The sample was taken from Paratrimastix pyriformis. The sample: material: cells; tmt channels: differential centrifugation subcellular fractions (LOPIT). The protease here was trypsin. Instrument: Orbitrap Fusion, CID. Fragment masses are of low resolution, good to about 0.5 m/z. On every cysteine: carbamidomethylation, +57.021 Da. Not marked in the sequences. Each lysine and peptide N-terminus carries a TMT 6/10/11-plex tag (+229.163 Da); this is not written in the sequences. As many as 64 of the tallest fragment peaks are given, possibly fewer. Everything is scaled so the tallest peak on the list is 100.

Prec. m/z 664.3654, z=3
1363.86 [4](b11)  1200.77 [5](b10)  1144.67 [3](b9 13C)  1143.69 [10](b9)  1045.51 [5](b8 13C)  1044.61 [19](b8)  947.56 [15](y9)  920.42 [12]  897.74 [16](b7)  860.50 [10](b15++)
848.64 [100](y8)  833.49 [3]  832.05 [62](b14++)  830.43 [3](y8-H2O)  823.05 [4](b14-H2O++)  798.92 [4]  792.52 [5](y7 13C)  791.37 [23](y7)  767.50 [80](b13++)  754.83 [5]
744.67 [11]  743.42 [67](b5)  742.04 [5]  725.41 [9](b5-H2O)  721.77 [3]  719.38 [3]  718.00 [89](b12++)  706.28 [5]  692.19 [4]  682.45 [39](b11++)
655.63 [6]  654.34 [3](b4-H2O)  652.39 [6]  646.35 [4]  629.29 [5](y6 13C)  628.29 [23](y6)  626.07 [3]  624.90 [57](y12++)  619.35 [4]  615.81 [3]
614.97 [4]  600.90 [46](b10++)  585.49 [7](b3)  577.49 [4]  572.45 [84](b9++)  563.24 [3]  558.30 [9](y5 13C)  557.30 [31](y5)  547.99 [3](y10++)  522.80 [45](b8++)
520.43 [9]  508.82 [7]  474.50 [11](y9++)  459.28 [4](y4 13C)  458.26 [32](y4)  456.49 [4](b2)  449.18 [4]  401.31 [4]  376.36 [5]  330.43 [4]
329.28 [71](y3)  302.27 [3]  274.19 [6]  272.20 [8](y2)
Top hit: LLESAPGFVGYAVEGPR (99%)
Molecular formula: C89[13C]4H144N21[15N]O26 | Calculated mass: 1990.0727 Da | Error: +0.9 ppm | Intensity explained: 88% | Backbone bonds with an ion: 12 of 16 | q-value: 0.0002 | Species: Paratrimastix pyriformis